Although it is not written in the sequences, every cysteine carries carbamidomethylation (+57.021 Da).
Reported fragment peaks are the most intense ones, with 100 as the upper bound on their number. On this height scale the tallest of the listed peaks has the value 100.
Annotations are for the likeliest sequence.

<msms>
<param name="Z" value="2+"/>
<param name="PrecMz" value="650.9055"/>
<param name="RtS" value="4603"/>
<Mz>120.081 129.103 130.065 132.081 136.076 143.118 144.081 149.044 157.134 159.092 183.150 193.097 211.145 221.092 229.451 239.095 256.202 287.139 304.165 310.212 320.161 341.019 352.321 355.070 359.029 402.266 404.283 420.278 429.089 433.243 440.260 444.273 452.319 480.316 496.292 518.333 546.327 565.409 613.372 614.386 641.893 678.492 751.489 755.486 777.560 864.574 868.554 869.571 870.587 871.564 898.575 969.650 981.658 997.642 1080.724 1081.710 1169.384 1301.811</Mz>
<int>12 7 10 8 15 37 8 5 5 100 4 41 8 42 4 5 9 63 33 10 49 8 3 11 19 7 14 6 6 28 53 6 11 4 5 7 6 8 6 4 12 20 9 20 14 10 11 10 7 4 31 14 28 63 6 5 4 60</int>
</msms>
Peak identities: y2 = 304.165, y5 = 613.372, y6 = 755.486, y7 = 868.554, y8 = 981.658, y9 = 1080.724, b2 = 221.092, b3 = 320.161, b4 = 433.243, b5 = 546.327, b8 = 898.575, b9 = 997.642, a2 = 193.097, a5 = 518.333, a9 = 969.650, p-H2O++ = 641.893, int PL-CO = 183.150, int PL = 211.145, int IK(me) = 256.202, int PLV = 310.212, int K(me)PLV = 452.319, int PLVW = 496.292, immonium Y = 136.076, immonium W = 159.092
Sequence: GYVIIK(me)PLVWV, 0.90
Calculated mass: 1299.7955 Da
Mass error: +0.7 ppm
Share of listed intensity explained: 55%
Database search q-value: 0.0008
Precursor neutral mass: 1299.796 Da
Residues the ladder does not order: G1-Y2, P7-L8, W10-V11

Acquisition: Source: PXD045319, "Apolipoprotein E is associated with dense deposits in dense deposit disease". The sample is from Homo sapiens. The digest was prepared with trypsin.